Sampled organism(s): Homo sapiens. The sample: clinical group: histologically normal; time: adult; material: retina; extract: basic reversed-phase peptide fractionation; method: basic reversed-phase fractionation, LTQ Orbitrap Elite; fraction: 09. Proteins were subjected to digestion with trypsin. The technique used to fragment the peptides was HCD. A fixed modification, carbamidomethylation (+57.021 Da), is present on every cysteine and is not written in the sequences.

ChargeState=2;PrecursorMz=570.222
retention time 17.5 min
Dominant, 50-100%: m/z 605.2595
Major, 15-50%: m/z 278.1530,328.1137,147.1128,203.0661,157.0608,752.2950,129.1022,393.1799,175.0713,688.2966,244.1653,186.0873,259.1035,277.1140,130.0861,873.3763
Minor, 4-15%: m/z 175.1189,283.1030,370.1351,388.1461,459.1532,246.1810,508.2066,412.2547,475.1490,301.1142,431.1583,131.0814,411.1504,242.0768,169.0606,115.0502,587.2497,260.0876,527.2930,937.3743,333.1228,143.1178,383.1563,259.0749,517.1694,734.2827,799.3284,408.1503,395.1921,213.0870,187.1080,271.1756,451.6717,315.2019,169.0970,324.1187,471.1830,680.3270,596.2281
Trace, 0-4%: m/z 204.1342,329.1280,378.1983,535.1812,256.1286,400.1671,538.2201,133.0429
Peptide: SDGQM[+15.9949]PDDMK
How sure: confident
Lower-ranked matches: none found
Calculated monoisotopic mass: 1138.4271 Da
Bonds covered: 8 of 9
Protein match: Rhodopsin kinase GRK1 (GRK1, Q15835)
Residues: 536-545
Species: Homo sapiens
Precursor neutral mass: 1138.429 Da
Residues whose order the peaks leave open: S1-D2
Assigned peaks: 147.1128 = y1, 278.1530 = y2, 393.1799 = y3, 508.2066 = y4, 605.2595 = y5, 752.2950 = y6, 937.3743 = y8, 203.0661 = b2, 260.0876 = b3, 388.1461 = b4, 535.1812 = b5, 129.1022 = y1-H2O, 130.0861 = y1-NH3, 587.2497 = y5-H2O, 688.2966 = y6-CH4SO, 734.2827 = y6-H2O, 873.3763 = y8-CH4SO, 242.0768 = b3-H2O, 370.1351 = b4-H2O, 471.1830 = b5-CH4SO, 517.1694 = b5-H2O, 175.0713 = a2, 538.2201 = p-CH4SO²⁺, 186.0873 = internal GQ, 213.0870 = internal PD, 301.1142 = internal DGQ, 328.1137 = internal PDD, 333.1228 = internal GQM[+15.9949], 459.1532 = internal PDDM, 475.1490 = internal M[+15.9949]PDD